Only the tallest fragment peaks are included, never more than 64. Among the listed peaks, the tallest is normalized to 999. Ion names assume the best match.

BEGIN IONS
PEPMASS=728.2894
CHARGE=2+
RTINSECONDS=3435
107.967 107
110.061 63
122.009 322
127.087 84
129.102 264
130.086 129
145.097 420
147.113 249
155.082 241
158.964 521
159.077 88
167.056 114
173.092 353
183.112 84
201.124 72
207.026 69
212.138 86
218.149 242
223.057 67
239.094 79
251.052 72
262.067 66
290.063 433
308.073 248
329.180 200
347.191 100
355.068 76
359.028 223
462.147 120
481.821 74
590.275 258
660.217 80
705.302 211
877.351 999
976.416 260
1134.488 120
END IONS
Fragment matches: 147.113 (y1+ +K), 218.149 (y2+ +A), 347.191 (y3+ +E), 590.275 (y5+ +NE), 705.302 (y6+ +D), 877.351 (y8+ +GD), 976.416 (y9+ +V), 1134.488 (y11+ +GT), 173.092 (b2+ +AT), 129.102 (y1-H2O+), 130.086 (y1-NH3+), 201.124 (y2-NH3+), 329.180 (y3-H2O+), 155.082 (b2-H2O+), 462.147 (b5-H2O+), 145.097 (a2+), 159.077 (internal GT), 207.026 (internal C(mmts)G), 223.057 (internal TC(mmts)-CO), 251.052 (internal TC(mmts)), 290.063 (internal TC(mmts)G-H2O), 308.073 (internal TC(mmts)G)
Rank 1: ATC(mmts)GTVGDDNEEAK
Confidence in the match: 0.99
Calculated mass: 1454.5654 Da | Precursor mass error: -0.8 ppm | Bonds covered: 9 of 13 | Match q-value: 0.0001 | Source protein: Coilin (COIL, P38432) | Species: Homo sapiens | Order not fixed by the main ion series: A1-T2, G4-T5, G7-D8, N10-E11

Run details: Sample organism: Homo sapiens. Protease: trypsin. The measurements used Q Exactive as the mass spectrometer and HCD for fragmentation.